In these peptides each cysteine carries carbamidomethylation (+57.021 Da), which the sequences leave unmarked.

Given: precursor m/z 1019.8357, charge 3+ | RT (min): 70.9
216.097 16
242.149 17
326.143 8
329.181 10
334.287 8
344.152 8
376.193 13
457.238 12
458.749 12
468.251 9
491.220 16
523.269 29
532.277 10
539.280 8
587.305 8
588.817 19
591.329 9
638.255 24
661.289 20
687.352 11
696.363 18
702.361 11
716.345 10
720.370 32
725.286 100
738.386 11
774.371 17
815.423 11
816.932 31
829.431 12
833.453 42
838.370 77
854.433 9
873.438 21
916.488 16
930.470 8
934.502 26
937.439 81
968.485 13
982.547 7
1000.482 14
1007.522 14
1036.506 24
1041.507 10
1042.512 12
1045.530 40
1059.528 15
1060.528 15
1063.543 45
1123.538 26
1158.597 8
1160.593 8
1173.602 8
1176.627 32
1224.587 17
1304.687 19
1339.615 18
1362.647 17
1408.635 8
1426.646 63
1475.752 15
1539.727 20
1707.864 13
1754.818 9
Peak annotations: 376.193 -> y3, 491.220 -> y4, 638.255 -> y5, 725.286 -> y6, 838.370 -> y7, 937.439 -> y8, 1036.506 -> y9, 1123.538 -> y10, 1224.587 -> y11, 1339.615 -> y12, 1426.646 -> y13, 1539.727 -> y14, 1754.818 -> y16, 661.289 -> y6-CH4SO, 774.371 -> y7-CH4SO, 873.438 -> y8-CH4SO, 1160.593 -> y11-CH4SO, 1362.647 -> y13-CH4SO, 1408.635 -> y13-H2O, 329.181 -> internal-LQS, 457.238 -> internal-LQSQ
Likeliest peptide: LYEEEIRELQSQISDTSVVLSM[Oxidation]DNSR (0.90)
Protein match: Keratin, type II cytoskeletal 8 (KRT8, P05787) | Neutral mass: 3056.485 Da | Order taken from the database: L1-Q10, S11-Q12, N24-R26

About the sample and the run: Biological source: Homo sapiens. Conditions of this sample: strain: BT-474; material: cultured breast cancer cells; extract: full proteome, hydrophilic strong anion exchange fractionation; fraction: 17. Fragmentation mode: HCD.